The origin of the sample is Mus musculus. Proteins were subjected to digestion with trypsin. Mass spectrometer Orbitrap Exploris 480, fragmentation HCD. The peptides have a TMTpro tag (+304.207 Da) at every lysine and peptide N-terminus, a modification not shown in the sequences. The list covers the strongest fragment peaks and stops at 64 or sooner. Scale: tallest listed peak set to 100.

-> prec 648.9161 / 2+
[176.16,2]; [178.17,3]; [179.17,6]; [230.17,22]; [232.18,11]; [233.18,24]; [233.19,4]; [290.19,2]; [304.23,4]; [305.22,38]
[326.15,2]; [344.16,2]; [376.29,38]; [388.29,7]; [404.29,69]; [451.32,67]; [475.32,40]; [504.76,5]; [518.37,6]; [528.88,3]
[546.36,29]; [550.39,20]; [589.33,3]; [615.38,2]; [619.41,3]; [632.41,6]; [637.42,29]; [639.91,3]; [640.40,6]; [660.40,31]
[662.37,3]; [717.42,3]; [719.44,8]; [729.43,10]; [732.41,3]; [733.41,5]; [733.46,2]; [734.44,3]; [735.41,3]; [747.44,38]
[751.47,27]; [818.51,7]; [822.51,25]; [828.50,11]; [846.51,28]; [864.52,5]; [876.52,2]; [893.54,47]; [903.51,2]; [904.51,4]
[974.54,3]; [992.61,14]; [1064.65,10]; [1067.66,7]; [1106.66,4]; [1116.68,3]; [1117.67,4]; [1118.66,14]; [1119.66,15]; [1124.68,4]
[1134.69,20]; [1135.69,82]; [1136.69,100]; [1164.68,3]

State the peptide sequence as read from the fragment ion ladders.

Neutral mass 1295.818 Da (precursor m/z 648.9161, 2+).

Take water plus a proton (19.018) as the start and read the y series from the C-terminus:
y1 451.32: +432.30 = K(+304.21)
y2 550.39: +99.07 = V
y3 637.42: +87.03 = S
y4 751.47: +114.05 = N
y5 822.51: +71.04 = A
y6 893.54: +71.03 = A
Mass difference, last y ion to MH+: 403.28 = V with the terminal +304.21

From the N-terminus, the b series, with one proton (1.007) as its origin:
b1 404.29: +403.28 = V with the terminal +304.21
b2 475.32: +71.03 = A
b3 546.36: +71.04 = A
b4 660.40: +114.04 = N
b5 747.44: +87.04 = S
b6 846.51: +99.07 = V
Last b -> MH+ - H2O (whole peptide): 432.30 = K(+304.21)

The matching peptide is VAANSVK; 1295.806 Da is its calculated mass.

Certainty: 0.99
Assigned peaks: 451.32: y1 | 550.39: y2 | 637.42: y3 | 751.47: y4 | 822.51: y5 | 893.54: y6 | 404.29: b1 | 475.32: b2 | 546.36: b3 | 660.40: b4 | 747.44: b5 | 846.51: b6 | 619.41: y3-H2O | 733.46: y4-H2O | 734.44: y4-NH3 | 876.52: y6-NH3 | 729.43: b5-H2O | 828.50: b6-H2O | 376.29: a1 | 518.37: a3 | 632.41: a4 | 719.44: a5 | 818.51: a6 | 639.91: precursor-H2O^2 | 640.40: precursor-NH3^2 | 344.16: int. AANS | 305.22: cleaved tag